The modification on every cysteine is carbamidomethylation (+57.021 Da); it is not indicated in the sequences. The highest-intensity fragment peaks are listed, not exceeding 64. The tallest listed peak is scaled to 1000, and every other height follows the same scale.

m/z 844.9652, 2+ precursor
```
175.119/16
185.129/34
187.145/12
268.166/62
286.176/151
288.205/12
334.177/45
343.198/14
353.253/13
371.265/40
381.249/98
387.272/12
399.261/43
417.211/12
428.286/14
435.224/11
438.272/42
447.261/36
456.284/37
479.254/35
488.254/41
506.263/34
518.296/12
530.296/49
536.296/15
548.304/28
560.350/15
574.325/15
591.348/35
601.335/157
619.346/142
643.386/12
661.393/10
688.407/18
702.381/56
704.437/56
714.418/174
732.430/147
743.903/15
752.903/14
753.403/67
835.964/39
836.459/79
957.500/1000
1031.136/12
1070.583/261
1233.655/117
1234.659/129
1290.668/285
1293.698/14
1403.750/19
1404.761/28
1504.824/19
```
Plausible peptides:
- IATLGYLPTQ[Deamidated]QDVLR	about even, 50%
- IATLGYLPTQQ[Deamidated]DVLR	about even, 50%
Source protein: Guanine nucleotide-binding protein subunit alpha-11 (GNA11, P29992); Residues: 167-181; Protein's organism: Homo sapiens; Measured neutral mass: 1687.916 Da
Annotated peaks, assuming the first: 175.119 y1, 185.129 b2, 268.166 b3-H2O, 286.176 b3, 288.205 y2, 334.177 int. LGY, 343.198 int. ATLG, 371.265 a4, 381.249 b4-H2O, 387.272 y3, 399.261 b4, 428.286 a5, 435.224 int. TLGY, 438.272 b5-H2O, 447.261 int. LGYL, 456.284 b5, 479.254 y8²⁺, 591.348 a6, 601.335 b6-H2O, 619.346 b6, 702.381 y12²⁺, 704.437 a7, 714.418 b7-H2O, 732.430 b7, 743.903 y13-H2O²⁺, 752.903 y13²⁺, 835.964 precursor-H2O²⁺, 836.459 precursor-NH3²⁺, 957.500 y8, 1070.583 y9, 1233.655 y10, 1234.659 y10+i, 1290.668 y11, 1403.750 y12, 1404.761 y12+i

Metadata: The sample was taken from Homo sapiens. Digestion: trypsin. The fragments were produced by HCD.